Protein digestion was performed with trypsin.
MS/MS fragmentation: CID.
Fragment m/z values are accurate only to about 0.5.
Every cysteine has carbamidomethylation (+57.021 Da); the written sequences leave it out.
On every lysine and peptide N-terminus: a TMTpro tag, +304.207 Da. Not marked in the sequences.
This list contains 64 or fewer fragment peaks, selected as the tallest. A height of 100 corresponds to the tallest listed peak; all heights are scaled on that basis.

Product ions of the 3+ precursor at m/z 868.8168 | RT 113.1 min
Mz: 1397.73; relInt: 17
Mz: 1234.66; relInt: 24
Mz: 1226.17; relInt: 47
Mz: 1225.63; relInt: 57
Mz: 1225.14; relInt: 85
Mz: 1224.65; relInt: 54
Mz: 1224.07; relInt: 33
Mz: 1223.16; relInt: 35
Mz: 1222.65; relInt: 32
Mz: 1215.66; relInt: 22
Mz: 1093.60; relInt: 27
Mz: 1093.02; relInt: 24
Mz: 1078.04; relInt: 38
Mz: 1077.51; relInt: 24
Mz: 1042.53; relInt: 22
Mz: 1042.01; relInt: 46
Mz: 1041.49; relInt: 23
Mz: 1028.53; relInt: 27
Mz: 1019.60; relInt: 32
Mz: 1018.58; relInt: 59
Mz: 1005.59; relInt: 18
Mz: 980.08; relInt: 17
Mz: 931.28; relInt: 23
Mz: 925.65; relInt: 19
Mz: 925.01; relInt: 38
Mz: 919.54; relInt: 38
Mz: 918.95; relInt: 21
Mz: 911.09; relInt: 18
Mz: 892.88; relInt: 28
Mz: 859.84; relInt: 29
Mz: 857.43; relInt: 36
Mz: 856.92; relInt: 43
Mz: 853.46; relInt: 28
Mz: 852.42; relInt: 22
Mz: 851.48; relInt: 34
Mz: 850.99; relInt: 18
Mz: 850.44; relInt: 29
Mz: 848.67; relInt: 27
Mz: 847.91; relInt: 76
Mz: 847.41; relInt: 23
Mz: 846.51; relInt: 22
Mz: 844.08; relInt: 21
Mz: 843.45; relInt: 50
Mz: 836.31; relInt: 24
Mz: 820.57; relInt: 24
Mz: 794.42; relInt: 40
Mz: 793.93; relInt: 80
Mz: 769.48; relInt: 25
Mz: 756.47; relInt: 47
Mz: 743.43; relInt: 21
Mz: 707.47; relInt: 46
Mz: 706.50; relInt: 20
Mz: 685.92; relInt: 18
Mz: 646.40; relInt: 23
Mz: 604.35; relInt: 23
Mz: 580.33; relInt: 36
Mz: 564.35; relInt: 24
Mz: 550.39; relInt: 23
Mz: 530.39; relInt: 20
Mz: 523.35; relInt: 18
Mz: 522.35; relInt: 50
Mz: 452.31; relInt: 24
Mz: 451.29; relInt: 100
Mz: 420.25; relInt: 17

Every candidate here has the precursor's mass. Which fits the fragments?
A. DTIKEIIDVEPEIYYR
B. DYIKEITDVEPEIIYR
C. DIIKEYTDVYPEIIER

Option C. b and y ions matched in the spectrum: 7 for A, 12 for B and 16 for C.

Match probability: 0.99
Explained peaks:
m/z 530.39: y4+
m/z 756.47: y6+
m/z 919.54: y7+
m/z 1018.58: y8+
m/z 1234.66: y10+
m/z 1397.73: y11+
m/z 980.08: y13++
m/z 1093.60: y15++
m/z 420.25: b1+
m/z 646.40: b3+
m/z 604.35: b5++
m/z 793.93: b8++
m/z 843.45: b9++
m/z 925.01: b10++
m/z 1215.66: b15++
m/z 1019.60: y8+ isotope